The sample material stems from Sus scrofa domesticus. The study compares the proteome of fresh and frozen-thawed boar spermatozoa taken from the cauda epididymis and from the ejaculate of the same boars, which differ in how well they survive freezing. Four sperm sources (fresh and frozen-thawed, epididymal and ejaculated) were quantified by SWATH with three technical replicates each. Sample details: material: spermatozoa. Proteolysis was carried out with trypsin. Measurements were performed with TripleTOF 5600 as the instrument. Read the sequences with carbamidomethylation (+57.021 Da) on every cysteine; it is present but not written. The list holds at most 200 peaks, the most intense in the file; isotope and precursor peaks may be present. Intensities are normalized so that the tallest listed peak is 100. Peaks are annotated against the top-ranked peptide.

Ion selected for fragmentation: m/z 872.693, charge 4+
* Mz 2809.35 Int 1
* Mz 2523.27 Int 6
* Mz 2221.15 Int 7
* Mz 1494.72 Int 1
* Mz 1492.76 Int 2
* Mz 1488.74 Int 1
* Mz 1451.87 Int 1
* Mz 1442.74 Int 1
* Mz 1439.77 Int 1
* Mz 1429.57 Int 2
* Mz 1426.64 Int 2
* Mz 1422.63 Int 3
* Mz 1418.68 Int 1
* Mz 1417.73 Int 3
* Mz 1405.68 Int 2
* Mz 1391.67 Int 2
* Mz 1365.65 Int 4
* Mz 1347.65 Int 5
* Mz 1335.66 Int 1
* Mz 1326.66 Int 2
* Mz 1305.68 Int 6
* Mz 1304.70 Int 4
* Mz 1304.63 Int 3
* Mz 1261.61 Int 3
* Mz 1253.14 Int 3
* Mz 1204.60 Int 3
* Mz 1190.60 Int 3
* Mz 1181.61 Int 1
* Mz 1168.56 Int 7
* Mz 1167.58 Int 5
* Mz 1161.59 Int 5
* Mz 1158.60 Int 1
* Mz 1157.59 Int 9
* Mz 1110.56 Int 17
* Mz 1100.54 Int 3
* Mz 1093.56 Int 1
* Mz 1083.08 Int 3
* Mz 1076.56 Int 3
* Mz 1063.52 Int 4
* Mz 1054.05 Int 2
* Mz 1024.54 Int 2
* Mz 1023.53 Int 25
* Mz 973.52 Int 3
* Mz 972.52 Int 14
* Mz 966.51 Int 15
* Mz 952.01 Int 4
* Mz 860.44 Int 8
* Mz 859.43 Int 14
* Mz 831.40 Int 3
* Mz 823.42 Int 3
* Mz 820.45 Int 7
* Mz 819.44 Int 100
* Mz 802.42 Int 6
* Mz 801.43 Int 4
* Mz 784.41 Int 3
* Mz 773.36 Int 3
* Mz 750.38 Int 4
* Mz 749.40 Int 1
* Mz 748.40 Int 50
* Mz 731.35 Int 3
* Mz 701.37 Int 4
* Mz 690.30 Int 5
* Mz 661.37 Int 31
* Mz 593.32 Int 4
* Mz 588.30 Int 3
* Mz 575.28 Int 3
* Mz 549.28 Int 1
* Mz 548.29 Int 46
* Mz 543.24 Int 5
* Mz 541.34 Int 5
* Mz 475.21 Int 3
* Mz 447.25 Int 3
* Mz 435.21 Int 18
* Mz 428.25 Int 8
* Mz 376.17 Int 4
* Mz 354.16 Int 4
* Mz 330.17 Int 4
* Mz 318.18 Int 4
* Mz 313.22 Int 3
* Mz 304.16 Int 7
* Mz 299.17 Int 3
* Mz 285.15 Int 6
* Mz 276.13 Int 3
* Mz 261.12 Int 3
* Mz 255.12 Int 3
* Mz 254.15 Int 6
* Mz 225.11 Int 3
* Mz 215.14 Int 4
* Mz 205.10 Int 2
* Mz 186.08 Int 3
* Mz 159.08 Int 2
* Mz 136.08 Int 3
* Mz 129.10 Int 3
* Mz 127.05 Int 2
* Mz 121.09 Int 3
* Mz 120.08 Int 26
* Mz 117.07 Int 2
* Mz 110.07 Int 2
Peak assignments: H immonium (110.07), F immonium (120.08), F immonium iso1 (121.09), internal GF (205.10), internal GLQ (299.17), y2 (304.16), b3 (313.22), internal GFL (318.18), b4 (428.25), y3 (435.21), b5 (541.34), y4 (548.29), y4 iso1 (549.28), y5 (661.37), b6 (701.37), y6 (748.40), y6 iso1 (749.40), b7-H2O (784.41), y7-H2O (801.43), b7 (802.42), y7 (819.44), y7 iso1 (820.45), b8 (859.43), y8 (966.51), b9 (972.52), b9 iso1 (973.52), y9 (1023.53), y9 iso1 (1024.54), y10-NH3 (1093.56), y10 (1110.56), b11 (1157.59), y11 (1167.58), b25^2 (1261.61), b26-NH3^2 (1326.66), y14-NH3 (1365.65), b28-NH3^2 (1405.68), b13 (1417.73), b28-H2O (2809.35)
Candidate: KLADLCTGLQGFLIFHSFGGGTGSGFASLLMER
Confidence: 99%
Chemical formula: C157H243N41O45S2 | Calculated monoisotopic mass: 3486.7428 Da | Share of listed intensity explained: 70% | Cleavages seen: 19 of 32 | Measured neutral mass: 3486.743 Da